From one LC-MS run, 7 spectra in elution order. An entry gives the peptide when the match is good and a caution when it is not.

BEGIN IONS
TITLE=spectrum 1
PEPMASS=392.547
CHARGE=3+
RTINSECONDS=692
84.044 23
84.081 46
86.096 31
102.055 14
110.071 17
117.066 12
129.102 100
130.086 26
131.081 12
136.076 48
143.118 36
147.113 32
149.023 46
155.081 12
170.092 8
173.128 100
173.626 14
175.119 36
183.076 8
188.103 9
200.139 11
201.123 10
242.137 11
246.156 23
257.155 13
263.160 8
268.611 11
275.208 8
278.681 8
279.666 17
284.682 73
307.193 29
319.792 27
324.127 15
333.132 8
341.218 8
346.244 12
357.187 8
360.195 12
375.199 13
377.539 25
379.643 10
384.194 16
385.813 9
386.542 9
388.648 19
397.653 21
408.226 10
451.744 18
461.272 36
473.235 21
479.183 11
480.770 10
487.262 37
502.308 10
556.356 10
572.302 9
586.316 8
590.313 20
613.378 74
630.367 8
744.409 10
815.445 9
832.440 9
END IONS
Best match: (+57.02)-SAKEIEDAKK, possible, 55% / SAK(+57.02)EIEDAKK, unlikely, 10% / other, unlikely, 35%
The peaks do not settle the modification site.
Ion assignments for the first candidate: 147.113 = y(1) +K; 275.208 = y(2) +K; 346.244 = y(3) +A; 173.626 = y(3)^2+; 461.272 = y(4) +D; 590.313 = y(5) +E; 832.440 = y(7) +EI; 480.770 = y(8)^2+ +K; 473.235 = b(4); 586.316 = b(5) +I; 129.102 = y(1)-18; 130.086 = y(1)-17; 572.302 = y(5)-18; 117.066 = a(1); 188.103 = a(2); 386.542 = p-18^3+; 84.044 = imm E-18; 84.081 = imm K-17; 86.096 = imm L/I; 102.055 = imm E

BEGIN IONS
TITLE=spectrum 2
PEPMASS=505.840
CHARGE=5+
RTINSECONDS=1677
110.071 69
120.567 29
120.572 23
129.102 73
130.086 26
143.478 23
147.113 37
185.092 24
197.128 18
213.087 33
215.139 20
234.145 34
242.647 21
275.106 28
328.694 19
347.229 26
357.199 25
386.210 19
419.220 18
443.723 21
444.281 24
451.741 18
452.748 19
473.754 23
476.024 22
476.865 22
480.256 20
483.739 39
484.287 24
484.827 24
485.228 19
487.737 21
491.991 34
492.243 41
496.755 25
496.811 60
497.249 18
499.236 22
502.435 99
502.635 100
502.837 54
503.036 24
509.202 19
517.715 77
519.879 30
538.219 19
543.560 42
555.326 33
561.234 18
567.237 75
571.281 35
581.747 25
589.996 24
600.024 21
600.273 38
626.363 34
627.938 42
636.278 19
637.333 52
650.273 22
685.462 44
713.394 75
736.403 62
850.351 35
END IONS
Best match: (+43.01)-KMEESRDDQHEEAALSAAHLSK, likely, 65% / K(+43.01)MEESRDDQHEEAALSAAHLSK, unlikely, 10% / other, unlikely, 25%
The peaks do not settle the modification site.
Ion assignments for the first candidate: 147.113 = y(1) +K; 234.145 = y(2) +S; 347.229 = y(3) +L; 484.287 = y(4) +H; 242.647 = y(4)^2+; 555.326 = y(5) +A; 626.363 = y(6) +A; 713.394 = y(7) +S; 357.199 = y(7)^2+; 561.234 = b(4); 517.715 = b(8)^2+; 581.747 = b(9)^2+ +Q; 650.273 = b(10)^2+ +H; 476.865 = b(11)^3+ +E; 519.879 = b(12)^3+ +E; 543.560 = b(13)^3+ +A; 850.351 = b(14)^2+ +A; 567.237 = b(14)^3+; 129.102 = y(1)-18; 130.086 = y(1)-17; 509.202 = b(8)-17^2+; 502.435 = p-17^5+; 110.071 = imm H; 502.635 = p-17^5+ isotope; 502.837 = p-17^5+ 2nd isotope; 503.036 = p-17^5+ 3rd isotope

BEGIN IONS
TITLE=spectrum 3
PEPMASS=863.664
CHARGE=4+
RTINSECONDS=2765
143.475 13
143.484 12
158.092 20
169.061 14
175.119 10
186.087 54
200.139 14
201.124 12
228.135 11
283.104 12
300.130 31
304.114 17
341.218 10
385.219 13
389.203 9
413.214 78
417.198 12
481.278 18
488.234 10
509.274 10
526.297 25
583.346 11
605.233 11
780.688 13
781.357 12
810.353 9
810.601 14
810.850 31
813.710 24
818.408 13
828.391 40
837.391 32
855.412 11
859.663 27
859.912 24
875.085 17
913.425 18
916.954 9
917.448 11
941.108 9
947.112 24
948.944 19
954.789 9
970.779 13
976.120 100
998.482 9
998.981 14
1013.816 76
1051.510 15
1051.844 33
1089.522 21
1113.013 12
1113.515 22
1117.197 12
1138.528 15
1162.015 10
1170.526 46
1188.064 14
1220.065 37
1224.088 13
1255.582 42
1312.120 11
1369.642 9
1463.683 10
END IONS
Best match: NANLISTDIAVDNDVNM(+15.99)EED(-18.01)DKPGPSRPATVR, unlikely, 25% / NANLISTDIAVDNDVNM(+15.99)EEDD(-18.01)KPGPSRPATVR, unlikely, 25% / NANLISTDIAVDNDVNM(+15.99)EE(-18.01)DDKPGPSRPATVR, unlikely, 20% / NANLISTDIAVDNDVNM(+15.99)E(-18.01)EDDKPGPSRPATVR, unlikely, 15% / other, unlikely, 15%
The peaks do not settle the modification site.
Ion assignments for the first candidate: 175.119 = y(1) +R; 583.346 = y(11)^2+; 818.408 = y(15)^2+; 948.944 = y(17)^2+ +NM(+15.99); 998.482 = y(18)^2+ +V; 1113.013 = y(20)^2+ +ND; 1170.526 = y(21)^2+ +D; 780.688 = y(21)^3+; 1220.065 = y(22)^2+ +V; 813.710 = y(22)^3+; 1255.582 = y(23)^2+ +A; 837.391 = y(23)^3+; 1312.120 = y(24)^2+ +I; 875.085 = y(24)^3+; 1369.642 = y(25)^2+ +D; 913.425 = y(25)^3+; 947.112 = y(26)^3+ +T; 1463.683 = y(27)^2+ +S; 976.120 = y(27)^3+; 1013.816 = y(28)^3+ +I; 1051.510 = y(29)^3+ +L; 1089.522 = y(30)^3+ +N; 186.087 = b(2) +NA; 300.130 = b(3) +N; 413.214 = b(4) +L; 526.297 = b(5) +I; 385.219 = y(7)-17^2+; 1138.528 = y(21)-64^2+; 1162.015 = y(21)-17^2+; 1188.064 = y(22)-64^2+; 169.061 = b(2)-17; 283.104 = b(3)-17; 509.274 = b(5)-17; 158.092 = a(2); 200.139 = internal NL-28; 201.124 = internal IS; 228.135 = internal NL; 304.114 = internal STD; 341.218 = internal NLI; 417.198 = internal ISTD; 998.981 = y(18)^2+ isotope; 1051.844 = y(29)^3+ isotope; 1113.515 = y(20)^2+ isotope

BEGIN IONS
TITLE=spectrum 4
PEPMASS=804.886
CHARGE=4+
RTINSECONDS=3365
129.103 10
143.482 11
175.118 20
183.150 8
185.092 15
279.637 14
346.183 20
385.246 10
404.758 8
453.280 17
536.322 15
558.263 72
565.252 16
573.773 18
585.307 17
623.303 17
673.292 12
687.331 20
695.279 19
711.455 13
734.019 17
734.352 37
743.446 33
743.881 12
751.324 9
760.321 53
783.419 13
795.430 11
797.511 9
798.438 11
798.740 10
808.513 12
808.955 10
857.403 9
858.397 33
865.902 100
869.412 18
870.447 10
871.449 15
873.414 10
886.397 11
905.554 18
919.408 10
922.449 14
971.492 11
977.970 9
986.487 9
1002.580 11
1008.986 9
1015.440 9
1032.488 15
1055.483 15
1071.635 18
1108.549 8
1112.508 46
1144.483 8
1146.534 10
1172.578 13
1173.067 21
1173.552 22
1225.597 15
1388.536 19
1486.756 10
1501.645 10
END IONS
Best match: (+26.02)-YDEKEDLLNVQIPPKYEDQISDPDGNR, possible, 40% / other, possible, 60%
Ion assignments: 175.118 = y(1) +R; 346.183 = y(3) +GN; 558.263 = y(5) +PD; 279.637 = y(5)^2+; 673.292 = y(6) +D; 760.321 = y(7) +S; 873.414 = y(8) +I; 865.902 = y(15)^2+; 922.449 = y(16)^2+ +I; 971.492 = y(25)^3+; 919.408 = b(7); 1032.488 = b(8) +L; 1146.534 = b(9) +N; 573.773 = b(9)^2+; 623.303 = b(10)^2+ +V; 687.331 = b(11)^2+ +Q; 1486.756 = b(12) +I; 743.881 = b(12)^2+; 986.487 = b(16)^2+; 1108.549 = b(18)^2+ +ED; 1172.578 = b(19)^2+ +Q; 857.403 = y(15)-17^2+; 977.970 = y(17)-17^2+; 565.252 = b(9)-17^2+

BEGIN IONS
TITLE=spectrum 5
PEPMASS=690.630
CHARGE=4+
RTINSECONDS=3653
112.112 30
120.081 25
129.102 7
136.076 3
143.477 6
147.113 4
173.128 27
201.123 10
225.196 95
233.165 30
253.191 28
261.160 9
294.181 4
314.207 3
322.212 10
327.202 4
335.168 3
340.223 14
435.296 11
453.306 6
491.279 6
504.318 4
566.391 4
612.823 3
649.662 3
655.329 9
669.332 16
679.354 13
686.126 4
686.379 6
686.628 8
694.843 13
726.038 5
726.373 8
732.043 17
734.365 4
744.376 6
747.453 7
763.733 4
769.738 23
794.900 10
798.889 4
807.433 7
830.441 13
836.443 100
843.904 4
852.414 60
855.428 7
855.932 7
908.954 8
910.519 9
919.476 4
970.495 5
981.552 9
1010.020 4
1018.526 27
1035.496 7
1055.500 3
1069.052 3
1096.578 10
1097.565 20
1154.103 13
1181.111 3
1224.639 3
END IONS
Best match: (+26.02)-IISILGTPTKLENEQDAYSRPLFK, likely, 80% / other, unlikely, 20%
Ion assignments: 147.113 = y(1) +K; 294.181 = y(2) +F; 504.318 = y(4) +PL; 747.453 = y(6) +SR; 910.519 = y(7) +Y; 981.552 = y(8) +A; 491.279 = y(8)^2+; 1096.578 = y(9) +D; 1224.639 = y(10) +Q; 612.823 = y(10)^2+; 734.365 = y(12)^2+ +NE; 798.889 = y(13)^2+ +E; 855.428 = y(14)^2+ +L; 919.476 = y(15)^2+ +K; 1018.526 = y(17)^2+ +PT; 679.354 = y(17)^3+; 1069.052 = y(18)^2+ +T; 1097.565 = y(19)^2+ +G; 732.043 = y(19)^3+; 1154.103 = y(20)^2+ +L; 769.738 = y(20)^3+; 807.433 = y(21)^3+ +I; 836.443 = y(22)^3+ +S; 253.191 = b(2) +(+26.02)-II; 340.223 = b(3) +S; 453.306 = b(4) +I; 566.391 = b(5) +L; 129.102 = y(1)-18; 1010.020 = y(17)-17^2+; 322.212 = b(3)-18; 435.296 = b(4)-18; 112.112 = a(1); 225.196 = a(2); 686.126 = p-18^4+; 686.379 = p-17^4+; 173.128 = internal IS-28; 201.123 = internal IS; 233.165 = internal LF-28; 261.160 = internal LF; 314.207 = internal ISI; 327.202 = internal PTK; 120.081 = imm F; 136.076 = imm Y; 686.628 = p-17^4+ isotope; 855.932 = y(14)^2+ isotope

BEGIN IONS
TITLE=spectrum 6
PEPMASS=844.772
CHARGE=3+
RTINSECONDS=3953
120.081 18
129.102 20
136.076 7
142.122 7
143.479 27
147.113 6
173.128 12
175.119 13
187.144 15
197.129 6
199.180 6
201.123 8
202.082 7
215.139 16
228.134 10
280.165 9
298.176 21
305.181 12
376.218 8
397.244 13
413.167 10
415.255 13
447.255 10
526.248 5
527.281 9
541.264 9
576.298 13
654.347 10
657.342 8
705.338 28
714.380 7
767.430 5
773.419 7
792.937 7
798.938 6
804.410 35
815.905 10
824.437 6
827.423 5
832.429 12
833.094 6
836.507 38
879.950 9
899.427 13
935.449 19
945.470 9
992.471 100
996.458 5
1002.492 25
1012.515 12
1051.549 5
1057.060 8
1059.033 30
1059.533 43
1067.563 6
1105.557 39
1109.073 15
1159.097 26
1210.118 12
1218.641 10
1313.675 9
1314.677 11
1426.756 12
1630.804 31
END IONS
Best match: ITTVLNMK(+58.01)PEEILGMVEEAAGTK, likely, 70% / other, unlikely, 30%
Ion assignments: 147.113 = y(1) +K; 305.181 = y(3) +GT; 376.218 = y(4) +A; 447.255 = y(5) +A; 576.298 = y(6) +E; 705.338 = y(7) +E; 804.410 = y(8) +V; 935.449 = y(9) +M; 992.471 = y(10) +G; 1105.557 = y(11) +L; 1218.641 = y(12) +I; 1059.533 = y(19)^2+; 1210.118 = y(22)^2+ +TTV; 215.139 = b(2) +IT; 415.255 = b(4) +TV; 773.419 = b(7) +LNM; 714.380 = b(12)^2+; 129.102 = y(1)-18; 197.129 = b(2)-18; 298.176 = b(3)-18; 397.244 = b(4)-18; 187.144 = a(2); 173.128 = internal TV-28; 201.123 = internal TV; 228.134 = internal LN

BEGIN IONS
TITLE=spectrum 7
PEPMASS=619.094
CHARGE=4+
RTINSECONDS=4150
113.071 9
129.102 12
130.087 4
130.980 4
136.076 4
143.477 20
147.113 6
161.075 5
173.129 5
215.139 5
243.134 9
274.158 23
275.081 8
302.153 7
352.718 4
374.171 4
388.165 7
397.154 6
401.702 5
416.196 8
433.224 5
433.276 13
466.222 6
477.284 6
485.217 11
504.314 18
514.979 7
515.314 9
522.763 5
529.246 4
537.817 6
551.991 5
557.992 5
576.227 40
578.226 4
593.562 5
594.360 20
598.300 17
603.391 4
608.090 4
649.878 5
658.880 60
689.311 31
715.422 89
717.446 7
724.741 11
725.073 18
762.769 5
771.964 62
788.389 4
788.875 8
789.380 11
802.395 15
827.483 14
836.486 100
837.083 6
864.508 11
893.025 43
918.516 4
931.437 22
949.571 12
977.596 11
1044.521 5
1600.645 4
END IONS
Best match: (+57.02)-MINC(+57.02)LLELLELRVDTVAGTKK, possible, 45% / M(+57.02)INC(+57.02)LLELLELRVDTVAGTKK, unlikely, 25% / other, unlikely, 30%
The peaks do not settle the modification site.
Ion assignments for the first candidate: 147.113 = y(1) +K; 433.276 = y(4) +GTK; 504.314 = y(5) +A; 352.718 = y(7)^2+ +TV; 537.817 = y(10)^2+ +RVD; 594.360 = y(11)^2+ +L; 658.880 = y(12)^2+ +E; 715.422 = y(13)^2+ +L; 477.284 = y(13)^3+; 771.964 = y(14)^2+ +L; 514.979 = y(14)^3+; 836.486 = y(15)^2+ +E; 557.992 = y(15)^3+; 893.025 = y(16)^2+ +L; 949.571 = y(17)^2+ +L; 724.741 = y(19)^3+ +NC(+57.02); 302.153 = b(2) +(+57.02)-MI; 416.196 = b(3) +N; 576.227 = b(4) +C(+57.02); 689.311 = b(5) +L; 802.395 = b(6) +L; 931.437 = b(7) +E; 1044.521 = b(8) +L; 129.102 = y(1)-18; 130.087 = y(1)-17; 649.878 = y(12)-18^2+; 827.483 = y(15)-18^2+; 161.075 = a(1); 274.158 = a(2); 215.139 = internal LE-28; 243.134 = internal LE; 275.081 = internal NC(+57.02); 388.165 = internal INC(+57.02); 515.314 = y(14)^3+ isotope; 725.073 = y(19)^3+ isotope

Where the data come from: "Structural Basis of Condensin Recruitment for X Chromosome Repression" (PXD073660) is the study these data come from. Sample: Caenorhabditis elegans. Experimental condition: treatment: BS3 cross-linking; dose: 0.5 mM BS3; extract: in-gel trypsin digest of cross-linked bands. Proteins were subjected to digestion with trypsin. MS/MS acquired on Orbitrap Ascend.